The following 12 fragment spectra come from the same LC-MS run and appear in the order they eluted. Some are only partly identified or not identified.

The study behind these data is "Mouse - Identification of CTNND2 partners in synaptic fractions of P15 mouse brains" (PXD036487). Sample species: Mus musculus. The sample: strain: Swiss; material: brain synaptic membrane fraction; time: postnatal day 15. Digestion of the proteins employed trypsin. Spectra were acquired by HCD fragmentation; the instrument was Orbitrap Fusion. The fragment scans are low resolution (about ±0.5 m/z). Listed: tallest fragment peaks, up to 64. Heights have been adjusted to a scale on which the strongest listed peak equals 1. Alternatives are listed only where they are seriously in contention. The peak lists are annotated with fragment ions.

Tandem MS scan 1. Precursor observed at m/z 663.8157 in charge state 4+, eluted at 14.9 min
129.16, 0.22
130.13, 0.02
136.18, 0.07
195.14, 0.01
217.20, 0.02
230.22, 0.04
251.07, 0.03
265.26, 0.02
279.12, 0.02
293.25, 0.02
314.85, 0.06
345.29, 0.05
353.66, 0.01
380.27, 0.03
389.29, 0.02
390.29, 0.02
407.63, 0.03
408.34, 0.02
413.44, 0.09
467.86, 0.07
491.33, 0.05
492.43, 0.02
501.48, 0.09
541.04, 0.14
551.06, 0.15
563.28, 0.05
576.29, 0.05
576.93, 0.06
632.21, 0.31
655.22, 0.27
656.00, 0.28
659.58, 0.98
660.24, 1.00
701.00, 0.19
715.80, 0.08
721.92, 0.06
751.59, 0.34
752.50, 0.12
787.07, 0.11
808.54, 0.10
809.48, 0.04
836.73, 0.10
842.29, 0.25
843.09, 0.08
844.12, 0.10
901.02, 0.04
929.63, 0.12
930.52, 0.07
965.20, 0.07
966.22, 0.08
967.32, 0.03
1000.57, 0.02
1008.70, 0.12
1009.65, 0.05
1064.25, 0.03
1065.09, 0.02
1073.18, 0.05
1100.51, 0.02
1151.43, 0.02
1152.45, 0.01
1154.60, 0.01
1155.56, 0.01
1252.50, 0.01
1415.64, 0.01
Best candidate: no reliable match

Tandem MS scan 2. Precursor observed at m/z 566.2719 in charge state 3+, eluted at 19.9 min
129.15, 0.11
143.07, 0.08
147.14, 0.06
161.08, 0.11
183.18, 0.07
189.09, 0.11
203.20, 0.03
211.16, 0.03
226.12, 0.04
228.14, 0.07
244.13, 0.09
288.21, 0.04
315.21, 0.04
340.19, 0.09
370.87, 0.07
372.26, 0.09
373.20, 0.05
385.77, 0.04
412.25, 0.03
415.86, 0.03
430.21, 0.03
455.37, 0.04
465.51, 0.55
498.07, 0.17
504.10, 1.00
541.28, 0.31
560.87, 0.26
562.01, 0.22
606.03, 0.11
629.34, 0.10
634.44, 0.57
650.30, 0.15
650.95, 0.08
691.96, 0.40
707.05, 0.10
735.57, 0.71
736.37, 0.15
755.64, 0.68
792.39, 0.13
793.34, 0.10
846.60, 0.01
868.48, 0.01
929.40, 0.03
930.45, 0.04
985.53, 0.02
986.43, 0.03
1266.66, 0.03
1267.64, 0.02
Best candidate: no confident match

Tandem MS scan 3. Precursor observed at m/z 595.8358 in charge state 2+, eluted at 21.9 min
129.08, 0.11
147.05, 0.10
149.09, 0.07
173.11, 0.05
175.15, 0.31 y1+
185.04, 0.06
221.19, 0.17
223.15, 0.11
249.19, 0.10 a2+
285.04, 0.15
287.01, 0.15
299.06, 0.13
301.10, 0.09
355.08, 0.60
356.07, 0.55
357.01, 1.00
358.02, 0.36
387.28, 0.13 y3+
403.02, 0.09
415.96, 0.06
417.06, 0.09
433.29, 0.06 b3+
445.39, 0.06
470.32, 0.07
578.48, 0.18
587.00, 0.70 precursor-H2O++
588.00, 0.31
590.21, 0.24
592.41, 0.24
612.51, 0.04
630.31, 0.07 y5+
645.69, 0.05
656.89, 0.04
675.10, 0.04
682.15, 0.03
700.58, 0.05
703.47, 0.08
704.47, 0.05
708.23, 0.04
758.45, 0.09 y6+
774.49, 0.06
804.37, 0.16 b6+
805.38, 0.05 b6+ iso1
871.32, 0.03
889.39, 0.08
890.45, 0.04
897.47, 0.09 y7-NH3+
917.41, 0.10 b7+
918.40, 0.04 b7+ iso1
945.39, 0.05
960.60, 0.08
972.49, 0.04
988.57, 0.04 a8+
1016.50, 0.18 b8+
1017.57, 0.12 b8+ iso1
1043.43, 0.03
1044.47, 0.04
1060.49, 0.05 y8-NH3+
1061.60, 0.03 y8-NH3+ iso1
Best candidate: LYRQNEIVR (prob. 0.85)
Backbone bonds with an ion: 5 of 8 | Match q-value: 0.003 | Organism: Mus musculus | Order not fixed by the main ion series: L1-R3, N5-E6

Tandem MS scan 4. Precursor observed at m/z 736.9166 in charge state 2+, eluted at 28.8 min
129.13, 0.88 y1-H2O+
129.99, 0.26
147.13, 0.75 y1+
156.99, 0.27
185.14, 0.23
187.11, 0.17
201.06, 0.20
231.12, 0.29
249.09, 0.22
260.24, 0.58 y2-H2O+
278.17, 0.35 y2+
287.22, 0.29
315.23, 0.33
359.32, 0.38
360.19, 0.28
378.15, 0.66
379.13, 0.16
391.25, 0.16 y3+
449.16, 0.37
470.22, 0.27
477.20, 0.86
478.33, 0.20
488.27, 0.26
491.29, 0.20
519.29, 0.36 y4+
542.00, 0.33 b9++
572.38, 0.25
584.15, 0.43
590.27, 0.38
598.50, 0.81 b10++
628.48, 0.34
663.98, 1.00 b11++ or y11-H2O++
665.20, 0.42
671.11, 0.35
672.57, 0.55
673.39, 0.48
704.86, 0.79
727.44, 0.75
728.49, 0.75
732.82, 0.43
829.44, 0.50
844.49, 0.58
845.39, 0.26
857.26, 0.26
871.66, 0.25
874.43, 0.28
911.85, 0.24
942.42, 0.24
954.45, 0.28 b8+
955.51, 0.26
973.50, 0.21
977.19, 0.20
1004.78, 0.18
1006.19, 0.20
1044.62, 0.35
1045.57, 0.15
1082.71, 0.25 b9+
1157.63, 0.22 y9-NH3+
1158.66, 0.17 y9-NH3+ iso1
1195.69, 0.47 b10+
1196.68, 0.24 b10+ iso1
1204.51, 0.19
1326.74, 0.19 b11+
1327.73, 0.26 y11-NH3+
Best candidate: KAVQRLEEQLMK (prob. 0.75)

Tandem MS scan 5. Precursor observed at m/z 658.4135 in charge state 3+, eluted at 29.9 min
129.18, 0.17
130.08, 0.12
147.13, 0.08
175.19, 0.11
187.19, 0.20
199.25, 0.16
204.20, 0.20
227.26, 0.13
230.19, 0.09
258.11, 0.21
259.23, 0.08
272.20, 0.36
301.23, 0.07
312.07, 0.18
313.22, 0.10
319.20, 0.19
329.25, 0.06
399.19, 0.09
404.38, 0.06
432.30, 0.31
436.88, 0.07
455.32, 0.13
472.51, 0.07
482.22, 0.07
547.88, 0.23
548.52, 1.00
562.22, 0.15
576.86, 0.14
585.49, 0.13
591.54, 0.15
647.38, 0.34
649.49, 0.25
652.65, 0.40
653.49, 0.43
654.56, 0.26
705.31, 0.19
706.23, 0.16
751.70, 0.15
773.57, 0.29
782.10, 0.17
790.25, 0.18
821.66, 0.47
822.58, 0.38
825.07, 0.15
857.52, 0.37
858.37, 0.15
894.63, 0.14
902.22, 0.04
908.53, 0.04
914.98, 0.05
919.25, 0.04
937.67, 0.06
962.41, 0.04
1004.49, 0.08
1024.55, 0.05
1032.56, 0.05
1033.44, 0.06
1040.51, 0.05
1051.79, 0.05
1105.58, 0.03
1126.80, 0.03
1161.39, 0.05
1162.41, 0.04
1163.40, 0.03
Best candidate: unknown

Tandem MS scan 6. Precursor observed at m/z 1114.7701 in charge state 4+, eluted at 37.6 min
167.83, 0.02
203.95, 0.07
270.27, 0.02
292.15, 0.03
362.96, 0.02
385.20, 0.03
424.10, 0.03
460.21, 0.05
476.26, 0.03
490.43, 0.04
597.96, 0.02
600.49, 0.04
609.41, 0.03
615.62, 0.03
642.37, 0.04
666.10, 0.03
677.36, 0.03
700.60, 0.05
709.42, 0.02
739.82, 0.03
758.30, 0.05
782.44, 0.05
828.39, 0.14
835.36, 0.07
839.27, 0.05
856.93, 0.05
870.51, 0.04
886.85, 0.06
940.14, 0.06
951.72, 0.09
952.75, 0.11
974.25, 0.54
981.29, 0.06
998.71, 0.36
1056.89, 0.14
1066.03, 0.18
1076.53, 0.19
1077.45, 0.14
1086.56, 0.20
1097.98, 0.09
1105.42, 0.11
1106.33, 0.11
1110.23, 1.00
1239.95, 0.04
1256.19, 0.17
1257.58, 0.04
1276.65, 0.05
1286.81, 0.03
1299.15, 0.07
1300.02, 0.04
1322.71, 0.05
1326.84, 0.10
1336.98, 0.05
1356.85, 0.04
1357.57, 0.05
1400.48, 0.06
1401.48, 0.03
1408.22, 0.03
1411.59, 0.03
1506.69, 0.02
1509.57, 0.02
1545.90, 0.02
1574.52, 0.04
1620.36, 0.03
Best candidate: none found

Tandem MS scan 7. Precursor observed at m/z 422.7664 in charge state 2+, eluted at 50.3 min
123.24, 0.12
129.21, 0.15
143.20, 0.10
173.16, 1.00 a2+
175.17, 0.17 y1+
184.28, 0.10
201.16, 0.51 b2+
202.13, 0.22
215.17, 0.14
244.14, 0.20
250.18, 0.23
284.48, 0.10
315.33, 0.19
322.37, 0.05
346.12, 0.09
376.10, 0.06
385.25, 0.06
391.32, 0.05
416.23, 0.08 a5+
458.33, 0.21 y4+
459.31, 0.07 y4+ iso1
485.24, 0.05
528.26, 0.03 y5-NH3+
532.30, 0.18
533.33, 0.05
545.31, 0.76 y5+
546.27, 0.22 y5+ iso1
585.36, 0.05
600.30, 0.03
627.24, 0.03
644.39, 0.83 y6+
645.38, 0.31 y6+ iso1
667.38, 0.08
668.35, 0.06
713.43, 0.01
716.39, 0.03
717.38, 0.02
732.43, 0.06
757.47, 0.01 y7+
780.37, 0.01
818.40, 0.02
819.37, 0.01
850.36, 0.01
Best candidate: SLVSGLIR (prob. 0.85)
Backbone bonds with an ion: 5 of 7 | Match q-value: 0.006 | Organism: Mus musculus | Order not fixed by the main ion series: G5-I7

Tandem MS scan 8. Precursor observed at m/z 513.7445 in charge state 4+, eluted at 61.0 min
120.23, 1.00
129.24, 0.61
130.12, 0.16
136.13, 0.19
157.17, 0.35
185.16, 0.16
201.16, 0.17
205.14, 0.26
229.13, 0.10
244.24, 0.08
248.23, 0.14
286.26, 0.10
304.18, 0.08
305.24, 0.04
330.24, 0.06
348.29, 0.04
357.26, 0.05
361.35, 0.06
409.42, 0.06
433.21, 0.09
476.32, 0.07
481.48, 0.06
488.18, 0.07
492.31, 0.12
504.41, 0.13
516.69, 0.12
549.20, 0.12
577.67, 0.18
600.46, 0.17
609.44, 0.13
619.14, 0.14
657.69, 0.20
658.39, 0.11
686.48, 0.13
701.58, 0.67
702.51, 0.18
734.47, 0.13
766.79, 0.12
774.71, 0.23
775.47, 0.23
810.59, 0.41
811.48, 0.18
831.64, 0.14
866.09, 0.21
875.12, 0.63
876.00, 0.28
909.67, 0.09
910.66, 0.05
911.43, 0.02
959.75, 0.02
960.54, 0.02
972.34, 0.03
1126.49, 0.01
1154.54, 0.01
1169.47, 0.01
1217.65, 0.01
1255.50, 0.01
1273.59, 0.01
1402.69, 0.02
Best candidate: not identified

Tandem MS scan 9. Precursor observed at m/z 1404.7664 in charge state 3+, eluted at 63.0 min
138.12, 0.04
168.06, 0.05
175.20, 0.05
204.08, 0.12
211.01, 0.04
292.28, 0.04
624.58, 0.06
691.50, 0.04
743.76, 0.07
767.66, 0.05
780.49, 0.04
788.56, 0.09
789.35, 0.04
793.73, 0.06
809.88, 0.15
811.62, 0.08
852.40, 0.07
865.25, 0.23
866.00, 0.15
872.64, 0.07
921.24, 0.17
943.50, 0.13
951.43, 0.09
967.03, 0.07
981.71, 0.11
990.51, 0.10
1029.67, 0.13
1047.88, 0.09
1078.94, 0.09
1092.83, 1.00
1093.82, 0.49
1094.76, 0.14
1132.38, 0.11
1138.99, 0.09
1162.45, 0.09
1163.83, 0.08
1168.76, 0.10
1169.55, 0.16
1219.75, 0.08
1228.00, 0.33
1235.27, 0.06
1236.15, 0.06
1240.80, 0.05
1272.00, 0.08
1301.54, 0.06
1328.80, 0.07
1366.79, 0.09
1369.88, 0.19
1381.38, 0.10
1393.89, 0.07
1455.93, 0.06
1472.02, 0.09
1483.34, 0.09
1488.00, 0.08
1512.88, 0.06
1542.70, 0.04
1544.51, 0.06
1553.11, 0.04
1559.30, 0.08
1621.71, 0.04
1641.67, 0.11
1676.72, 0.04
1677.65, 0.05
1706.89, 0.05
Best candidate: none found

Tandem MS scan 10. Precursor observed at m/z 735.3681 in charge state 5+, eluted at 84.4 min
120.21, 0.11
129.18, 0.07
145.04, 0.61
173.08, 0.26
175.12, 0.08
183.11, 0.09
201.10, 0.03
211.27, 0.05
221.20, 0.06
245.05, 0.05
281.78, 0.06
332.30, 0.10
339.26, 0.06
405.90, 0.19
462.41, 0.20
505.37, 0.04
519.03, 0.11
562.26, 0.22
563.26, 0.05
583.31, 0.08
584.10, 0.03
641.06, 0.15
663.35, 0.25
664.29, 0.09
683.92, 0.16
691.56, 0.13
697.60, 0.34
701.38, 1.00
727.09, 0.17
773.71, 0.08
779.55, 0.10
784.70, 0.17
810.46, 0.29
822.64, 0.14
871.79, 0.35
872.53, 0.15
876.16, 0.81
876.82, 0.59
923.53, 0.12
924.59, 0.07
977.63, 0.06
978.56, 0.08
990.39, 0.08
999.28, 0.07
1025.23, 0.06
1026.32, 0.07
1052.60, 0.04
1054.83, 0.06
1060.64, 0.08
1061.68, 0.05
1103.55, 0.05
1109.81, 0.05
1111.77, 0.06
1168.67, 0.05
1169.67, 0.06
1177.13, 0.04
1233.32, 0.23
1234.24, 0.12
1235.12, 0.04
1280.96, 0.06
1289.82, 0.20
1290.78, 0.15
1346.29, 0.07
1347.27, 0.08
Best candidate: unidentified

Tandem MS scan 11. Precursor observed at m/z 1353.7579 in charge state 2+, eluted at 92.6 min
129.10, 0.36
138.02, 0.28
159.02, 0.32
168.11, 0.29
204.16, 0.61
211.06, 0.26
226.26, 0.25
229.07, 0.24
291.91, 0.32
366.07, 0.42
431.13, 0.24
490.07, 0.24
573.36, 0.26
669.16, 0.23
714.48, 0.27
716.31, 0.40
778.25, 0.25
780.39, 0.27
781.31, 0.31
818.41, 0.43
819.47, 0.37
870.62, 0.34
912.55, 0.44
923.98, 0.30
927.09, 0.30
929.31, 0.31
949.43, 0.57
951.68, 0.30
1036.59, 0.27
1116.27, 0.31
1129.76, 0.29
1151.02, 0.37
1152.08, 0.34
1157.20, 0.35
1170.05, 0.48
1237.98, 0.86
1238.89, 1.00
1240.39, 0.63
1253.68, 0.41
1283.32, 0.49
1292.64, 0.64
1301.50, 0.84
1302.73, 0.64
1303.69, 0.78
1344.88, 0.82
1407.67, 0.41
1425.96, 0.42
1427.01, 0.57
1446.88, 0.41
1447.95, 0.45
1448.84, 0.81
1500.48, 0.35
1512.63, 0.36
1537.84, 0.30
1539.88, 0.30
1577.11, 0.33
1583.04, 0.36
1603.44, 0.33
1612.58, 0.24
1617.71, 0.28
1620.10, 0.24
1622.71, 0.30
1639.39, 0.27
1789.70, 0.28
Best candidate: no reliable match

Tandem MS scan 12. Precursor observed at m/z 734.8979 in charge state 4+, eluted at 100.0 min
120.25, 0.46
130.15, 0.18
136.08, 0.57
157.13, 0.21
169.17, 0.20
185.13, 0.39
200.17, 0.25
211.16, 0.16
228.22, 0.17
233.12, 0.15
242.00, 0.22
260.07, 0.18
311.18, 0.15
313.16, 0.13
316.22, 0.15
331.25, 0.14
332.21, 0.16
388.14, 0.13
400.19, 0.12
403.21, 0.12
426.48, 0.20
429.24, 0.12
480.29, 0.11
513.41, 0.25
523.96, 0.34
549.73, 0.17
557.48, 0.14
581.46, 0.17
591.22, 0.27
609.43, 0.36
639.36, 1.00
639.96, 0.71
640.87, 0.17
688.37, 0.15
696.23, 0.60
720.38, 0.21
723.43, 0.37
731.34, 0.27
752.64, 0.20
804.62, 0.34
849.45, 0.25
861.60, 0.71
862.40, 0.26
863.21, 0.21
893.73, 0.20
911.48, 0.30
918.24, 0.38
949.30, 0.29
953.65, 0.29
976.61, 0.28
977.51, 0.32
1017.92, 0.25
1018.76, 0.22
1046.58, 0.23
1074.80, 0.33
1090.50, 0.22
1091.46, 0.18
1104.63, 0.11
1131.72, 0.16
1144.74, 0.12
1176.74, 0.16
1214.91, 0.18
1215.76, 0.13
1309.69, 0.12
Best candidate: none found